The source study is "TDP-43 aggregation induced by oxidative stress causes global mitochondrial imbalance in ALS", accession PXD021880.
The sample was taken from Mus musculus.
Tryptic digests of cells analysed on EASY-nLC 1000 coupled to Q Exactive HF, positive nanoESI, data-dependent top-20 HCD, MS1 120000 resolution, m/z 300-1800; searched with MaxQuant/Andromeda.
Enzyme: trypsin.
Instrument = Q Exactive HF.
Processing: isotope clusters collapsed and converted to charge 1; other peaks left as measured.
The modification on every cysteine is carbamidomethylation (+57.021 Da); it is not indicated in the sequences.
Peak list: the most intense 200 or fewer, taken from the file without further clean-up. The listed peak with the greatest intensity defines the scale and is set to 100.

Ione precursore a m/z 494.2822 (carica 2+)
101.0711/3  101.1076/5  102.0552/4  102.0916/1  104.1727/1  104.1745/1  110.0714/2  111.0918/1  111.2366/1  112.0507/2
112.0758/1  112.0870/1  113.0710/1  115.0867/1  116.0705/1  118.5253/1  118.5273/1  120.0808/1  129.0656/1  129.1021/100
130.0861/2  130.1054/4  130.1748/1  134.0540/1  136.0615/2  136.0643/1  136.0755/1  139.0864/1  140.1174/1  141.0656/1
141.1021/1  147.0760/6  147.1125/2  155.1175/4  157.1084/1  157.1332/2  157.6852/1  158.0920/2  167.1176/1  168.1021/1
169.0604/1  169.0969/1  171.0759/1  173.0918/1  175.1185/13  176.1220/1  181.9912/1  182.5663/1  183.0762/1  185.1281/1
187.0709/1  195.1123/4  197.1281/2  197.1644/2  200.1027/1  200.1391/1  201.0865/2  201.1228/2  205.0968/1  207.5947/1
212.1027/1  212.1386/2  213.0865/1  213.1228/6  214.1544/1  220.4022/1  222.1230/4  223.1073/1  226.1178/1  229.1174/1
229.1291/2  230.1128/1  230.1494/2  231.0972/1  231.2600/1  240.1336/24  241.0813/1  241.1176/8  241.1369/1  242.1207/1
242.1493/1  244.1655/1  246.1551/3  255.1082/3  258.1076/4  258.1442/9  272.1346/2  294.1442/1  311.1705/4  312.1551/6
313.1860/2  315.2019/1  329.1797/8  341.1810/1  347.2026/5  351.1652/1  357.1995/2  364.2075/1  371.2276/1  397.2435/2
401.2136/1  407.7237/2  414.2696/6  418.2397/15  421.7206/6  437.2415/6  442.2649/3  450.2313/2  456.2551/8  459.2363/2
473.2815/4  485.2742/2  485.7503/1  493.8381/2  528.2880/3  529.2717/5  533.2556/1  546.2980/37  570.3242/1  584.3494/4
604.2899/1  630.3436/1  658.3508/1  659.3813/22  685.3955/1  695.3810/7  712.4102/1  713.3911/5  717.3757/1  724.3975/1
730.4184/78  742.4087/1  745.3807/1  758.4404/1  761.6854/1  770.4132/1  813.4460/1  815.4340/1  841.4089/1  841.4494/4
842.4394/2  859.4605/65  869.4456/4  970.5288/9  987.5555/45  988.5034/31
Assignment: KEAIQATAR, secure
Mods: none
Calculated mass: 986.5509 Da
Error: -1.1 ppm
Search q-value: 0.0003
Neutral mass: 986.550 Da
Fragment ions: y1 = 175.1185; y2 = 246.1551; y3 = 347.2026; y4 = 418.2397; y5 = 546.2980; y6 = 659.3813; y7 = 730.4184; y8 = 859.4605; b2 = 258.1442; b3 = 329.1797; b4 = 442.2649; b5 = 570.3242; b7 = 742.4087; b8 = 813.4460; y1-H2O = 157.1084; y1-NH3 = 158.0920; y2-NH3 = 229.1291; y4-NH3 = 401.2136; y5-H2O = 528.2880; y5-NH3 = 529.2717; y7-H2O = 712.4102; y7-NH3 = 713.3911; y7-NH3^2 = 357.1995; y8-H2O = 841.4494; y8-NH3 = 842.4394; y8-NH3^2 = 421.7206; b2-H2O = 240.1336; b2-NH3 = 241.1176; b3-H2O = 311.1705; b3-NH3 = 312.1551; b4-NH3^2 = 213.1228; b7-H2O = 724.3975; a1 = 101.1076; a2 = 230.1494; a4 = 414.2696; prec-H2O^2 = 485.2742; prec = 987.5555; AI-CO internal = 157.1332; AT internal = 173.0918; EA-H2O internal = 183.0762; AI internal = 185.1281; QA internal = 200.1027; EA internal = 201.0865; IQ-CO internal = 214.1544; IQ internal = 242.1493; AIQ internal = 313.1860; imm Q = 101.0711; imm E = 102.0552; imm R-NH3 = 112.0870; y1+i = 176.1220; b2-H2O+i = 241.1369; b2-NH3+i = 242.1207